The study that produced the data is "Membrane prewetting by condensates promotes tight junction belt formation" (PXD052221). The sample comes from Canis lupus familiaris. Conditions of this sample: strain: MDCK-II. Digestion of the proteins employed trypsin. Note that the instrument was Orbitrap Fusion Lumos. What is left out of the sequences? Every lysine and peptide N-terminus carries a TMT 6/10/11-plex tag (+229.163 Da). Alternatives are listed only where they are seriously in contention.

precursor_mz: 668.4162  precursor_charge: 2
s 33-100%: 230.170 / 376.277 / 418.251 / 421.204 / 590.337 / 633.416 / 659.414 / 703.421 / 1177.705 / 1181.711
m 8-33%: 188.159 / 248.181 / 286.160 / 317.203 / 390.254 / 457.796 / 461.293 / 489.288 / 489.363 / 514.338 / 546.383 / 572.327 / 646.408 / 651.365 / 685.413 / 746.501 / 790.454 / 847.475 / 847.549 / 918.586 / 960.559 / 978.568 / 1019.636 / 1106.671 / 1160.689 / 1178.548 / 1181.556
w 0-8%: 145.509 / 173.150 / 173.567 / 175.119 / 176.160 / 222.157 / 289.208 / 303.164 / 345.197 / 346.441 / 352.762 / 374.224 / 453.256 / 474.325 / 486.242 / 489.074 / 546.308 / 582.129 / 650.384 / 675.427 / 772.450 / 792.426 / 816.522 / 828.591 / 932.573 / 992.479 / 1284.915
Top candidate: STATISGLK - 99%
PTMs: only the fixed ones | Monoisotopic mass: 1334.8175 Da | Error: +0.3 ppm | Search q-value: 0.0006
Annotated peaks: 376.277 y1, 489.363 y2, 546.383 y3, 633.416 y4, 746.501 y5, 847.549 y6, 918.586 y7, 1019.636 y8, 317.203 b1, 418.251 b2, 489.288 b3, 590.337 b4, 703.421 b5, 790.454 b6, 847.475 b7, 960.559 b8, 572.327 b4-H2O, 685.413 b5-H2O, 772.450 b6-H2O, 289.208 a1, 390.254 a2, 461.293 a3, 675.427 a5, 659.414 precursor-H2O^2, 230.170 cleaved tag